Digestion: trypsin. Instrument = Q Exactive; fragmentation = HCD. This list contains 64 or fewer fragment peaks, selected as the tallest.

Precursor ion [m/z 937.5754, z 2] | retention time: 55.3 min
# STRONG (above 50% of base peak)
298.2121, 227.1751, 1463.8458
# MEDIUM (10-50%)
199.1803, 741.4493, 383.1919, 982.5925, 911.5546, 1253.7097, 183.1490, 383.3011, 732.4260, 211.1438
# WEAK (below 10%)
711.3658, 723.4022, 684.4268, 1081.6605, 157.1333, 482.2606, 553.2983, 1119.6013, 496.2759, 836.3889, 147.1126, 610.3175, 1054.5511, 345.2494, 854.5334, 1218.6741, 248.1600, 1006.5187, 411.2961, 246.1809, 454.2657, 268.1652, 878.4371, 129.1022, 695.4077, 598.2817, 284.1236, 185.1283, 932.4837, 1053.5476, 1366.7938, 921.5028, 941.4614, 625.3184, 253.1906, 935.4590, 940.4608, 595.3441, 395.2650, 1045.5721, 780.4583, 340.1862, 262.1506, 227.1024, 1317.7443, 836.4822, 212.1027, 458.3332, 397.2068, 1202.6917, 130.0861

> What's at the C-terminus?
It is lysine (K).

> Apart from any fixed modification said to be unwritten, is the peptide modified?
No, there is none to report.

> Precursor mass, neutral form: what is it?
Taking the proton mass 1.00728 off the m/z and then multiplying by 2 gives 1873.136 Da.

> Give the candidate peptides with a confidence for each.
* IIAIPLGDVAGIGPEIVVK | high, 99%

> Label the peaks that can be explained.
129.1022 → y1-H2O
130.0861 → y1-NH3
147.1126 → y1
157.1333 → int IA-CO
183.1490 → int IP-CO
185.1283 → int IA
199.1803 → a2
211.1438 → int IP
227.1024 → int PE
227.1751 → b2
246.1809 → y2
268.1652 → int PLG
284.1236 → int GPE
298.2121 → b3
340.1862 → int PEI
345.2494 → y3
383.1919 → int PLGD
383.3011 → a4
395.2650 → int IAIP
397.2068 → int IGPE
411.2961 → b4
458.3332 → y4
482.2606 → int PLGDV
553.2983 → int PLGDVA
684.4268 → y6
732.4260 → y15++
741.4493 → y7
780.4583 → y16-NH3++
854.5334 → y8
911.5546 → y9
982.5925 → y10
1081.6605 → y11
1253.7097 → y13
1366.7938 → y14
1463.8458 → y15

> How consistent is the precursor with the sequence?
We calculate m/z 937.5717, so the error is +4.0 ppm.